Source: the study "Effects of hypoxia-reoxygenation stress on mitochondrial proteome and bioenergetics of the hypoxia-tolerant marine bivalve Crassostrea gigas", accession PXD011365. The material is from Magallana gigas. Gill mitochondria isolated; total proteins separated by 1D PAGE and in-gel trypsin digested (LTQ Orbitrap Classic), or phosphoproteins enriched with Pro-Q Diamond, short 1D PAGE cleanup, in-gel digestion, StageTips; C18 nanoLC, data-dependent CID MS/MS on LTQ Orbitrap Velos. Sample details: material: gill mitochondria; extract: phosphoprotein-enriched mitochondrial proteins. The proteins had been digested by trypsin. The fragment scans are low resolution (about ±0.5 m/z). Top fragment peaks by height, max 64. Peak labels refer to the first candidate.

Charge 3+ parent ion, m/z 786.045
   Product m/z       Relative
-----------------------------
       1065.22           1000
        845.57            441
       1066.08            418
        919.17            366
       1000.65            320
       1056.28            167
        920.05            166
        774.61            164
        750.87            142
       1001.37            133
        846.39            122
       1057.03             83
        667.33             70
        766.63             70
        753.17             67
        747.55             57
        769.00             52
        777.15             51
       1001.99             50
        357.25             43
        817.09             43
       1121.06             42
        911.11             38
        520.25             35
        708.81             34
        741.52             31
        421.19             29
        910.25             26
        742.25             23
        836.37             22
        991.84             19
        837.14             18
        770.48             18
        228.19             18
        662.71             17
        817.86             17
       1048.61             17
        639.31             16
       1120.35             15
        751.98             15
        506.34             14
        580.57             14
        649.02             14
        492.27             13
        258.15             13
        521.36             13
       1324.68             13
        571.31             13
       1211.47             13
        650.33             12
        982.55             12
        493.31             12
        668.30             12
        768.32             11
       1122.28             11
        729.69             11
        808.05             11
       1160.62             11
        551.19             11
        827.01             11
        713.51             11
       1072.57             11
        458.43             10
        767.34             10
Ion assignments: y12^2 (708.81), y13^2 +D (766.63), y14^2 +T (817.09), y15^2 +G (845.57), y16^2 +F (919.17), y17^2 +Y (1000.65), y18^2 +E (1065.22), y19^3 +Q (753.17), b3 +VQE (357.25), b4 +Y (520.25), b5 +F (667.33), y15-H2O^2 (836.37), y18-H2O^2 (1056.28), b4 13C (521.36), b5 13C (668.30)
Peptide candidates:
1. VQEYFGTDQESYSNHIGIIR, firm, 99%
PTMs: none
Elemental formula: C104H154N28O35
Monoisotopic mass: 2355.1131 Da
Matched intensity: 57%
Backbone bonds with an ion: 8 of 19